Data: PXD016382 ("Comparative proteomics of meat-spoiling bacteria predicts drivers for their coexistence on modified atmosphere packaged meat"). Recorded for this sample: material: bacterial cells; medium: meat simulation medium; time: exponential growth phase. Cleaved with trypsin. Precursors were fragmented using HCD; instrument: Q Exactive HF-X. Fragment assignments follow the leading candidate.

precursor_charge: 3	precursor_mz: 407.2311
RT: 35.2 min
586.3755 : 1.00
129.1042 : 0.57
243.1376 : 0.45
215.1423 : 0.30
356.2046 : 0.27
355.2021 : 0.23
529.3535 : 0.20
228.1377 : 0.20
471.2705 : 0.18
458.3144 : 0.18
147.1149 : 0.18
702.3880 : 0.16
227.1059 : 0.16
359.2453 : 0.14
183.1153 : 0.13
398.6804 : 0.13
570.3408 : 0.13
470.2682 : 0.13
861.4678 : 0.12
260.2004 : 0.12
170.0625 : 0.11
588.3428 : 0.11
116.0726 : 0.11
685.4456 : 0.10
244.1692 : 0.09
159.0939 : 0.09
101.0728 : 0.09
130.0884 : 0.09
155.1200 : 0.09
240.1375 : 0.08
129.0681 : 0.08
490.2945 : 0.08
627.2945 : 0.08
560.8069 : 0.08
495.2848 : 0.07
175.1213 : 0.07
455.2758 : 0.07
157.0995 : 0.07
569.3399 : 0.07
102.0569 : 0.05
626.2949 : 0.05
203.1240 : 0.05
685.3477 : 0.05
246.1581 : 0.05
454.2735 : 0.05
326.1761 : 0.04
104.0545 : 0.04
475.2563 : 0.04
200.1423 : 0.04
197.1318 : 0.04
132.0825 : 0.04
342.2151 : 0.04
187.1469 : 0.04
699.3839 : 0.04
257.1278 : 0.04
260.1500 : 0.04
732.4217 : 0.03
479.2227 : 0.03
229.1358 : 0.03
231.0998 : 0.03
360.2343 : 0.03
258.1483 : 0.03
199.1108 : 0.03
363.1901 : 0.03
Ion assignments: 147.1149 (y1), 260.2004 (y2), 490.2945 (y4), 732.4217 (y6), 861.4678 (y7), 495.2848 (y8 2+), 560.8069 (y9 2+), 129.1042 (y1-H2O), 130.0884 (y1-NH3), 203.1240 (a2), 102.0569 (immonium E), 104.0545 (immonium M)
Call: VMKEELTEIK
Match confidence: 0.90
Modifications: none
Mass error: +15.1 ppm
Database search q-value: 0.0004
Species: Carnobacterium divergens
Order not fixed by the main ion series: E5-L6, T7-E8